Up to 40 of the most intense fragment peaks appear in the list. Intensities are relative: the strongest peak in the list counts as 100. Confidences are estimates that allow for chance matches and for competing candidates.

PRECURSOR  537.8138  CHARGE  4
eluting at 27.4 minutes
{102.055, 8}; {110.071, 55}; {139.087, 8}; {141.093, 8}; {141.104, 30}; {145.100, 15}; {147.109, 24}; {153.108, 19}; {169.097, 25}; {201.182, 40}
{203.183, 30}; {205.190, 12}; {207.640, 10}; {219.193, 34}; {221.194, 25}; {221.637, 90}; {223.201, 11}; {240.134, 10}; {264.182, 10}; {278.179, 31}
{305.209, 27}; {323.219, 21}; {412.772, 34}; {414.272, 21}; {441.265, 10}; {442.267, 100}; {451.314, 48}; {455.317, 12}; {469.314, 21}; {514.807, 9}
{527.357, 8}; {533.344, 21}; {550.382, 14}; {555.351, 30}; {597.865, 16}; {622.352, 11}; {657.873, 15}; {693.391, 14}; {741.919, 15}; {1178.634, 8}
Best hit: [+304.2054]-SK[+304.2054]LQEM[+15.9949]EGAVK[+304.2054]
Probability: 99%
Molecular formula: C72[13C]21H162N23[15N]3O28S
Precursor error: -5.9 ppm
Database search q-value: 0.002
Protein: Myosin-11 (MYH11, A0A452E5B5)
Organism: Capra hircus
Order not shown by the fragments: S1-K2, M6-A9
Peak annotations: 451.314 -> y1+, 550.382 -> y2+, 412.772 -> b2++, 469.314 -> b3++, 533.344 -> b4++, 597.865 -> b5++, 102.055 -> Imm-E, 305.209 -> tag ion

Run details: Material from Capra hircus was analysed. Sample details: strain: Anhui white goat; material: ovary; itraq mix: prepubertal and pubertal ovaries. The digest was prepared with trypsin. Analysis was carried out on Q Exactive HF.